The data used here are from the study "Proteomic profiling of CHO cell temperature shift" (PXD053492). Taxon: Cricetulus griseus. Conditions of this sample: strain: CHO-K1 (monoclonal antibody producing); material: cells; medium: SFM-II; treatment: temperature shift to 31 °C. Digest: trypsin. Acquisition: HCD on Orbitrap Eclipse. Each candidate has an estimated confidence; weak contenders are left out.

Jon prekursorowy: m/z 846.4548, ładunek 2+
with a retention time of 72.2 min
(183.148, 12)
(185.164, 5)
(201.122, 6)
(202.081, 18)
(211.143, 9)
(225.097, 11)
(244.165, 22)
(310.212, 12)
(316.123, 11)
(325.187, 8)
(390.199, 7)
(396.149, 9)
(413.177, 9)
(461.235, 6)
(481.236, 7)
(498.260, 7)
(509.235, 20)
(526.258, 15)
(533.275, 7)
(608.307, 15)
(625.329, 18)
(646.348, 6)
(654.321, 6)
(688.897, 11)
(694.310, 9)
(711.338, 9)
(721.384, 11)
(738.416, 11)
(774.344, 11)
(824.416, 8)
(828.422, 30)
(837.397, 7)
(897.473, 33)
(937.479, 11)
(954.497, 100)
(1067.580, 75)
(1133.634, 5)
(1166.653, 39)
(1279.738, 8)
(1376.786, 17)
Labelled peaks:
183.148  internal-PI-CO
202.081  b_2
211.143  internal-PI
244.165  y_2
310.212  internal-PIV
316.123  b_3
325.187  internal-NPI
396.149  b_4-NH3
413.177  b_4
509.235  b_5-NH3
526.258  b_5
608.307  b_6-NH3
625.329  b_6
654.321  internal-PNNTNL
688.897  y_13^2
721.384  b_7-NH3
738.416  b_7
897.473  y_8
937.479  y_9-NH3
954.497  y_9
1067.580  y_10
1166.653  y_11
1279.738  y_12
1376.786  y_13
Call: SNNPIVLGPNNTNLPK, confident, 98%
Precursor error: -3.1 ppm; Intensity explained: 78%; Bonds covered: 8 of 15; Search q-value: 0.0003; Measured neutral mass: 1690.895 Da; Specificity: one end was not made by the enzyme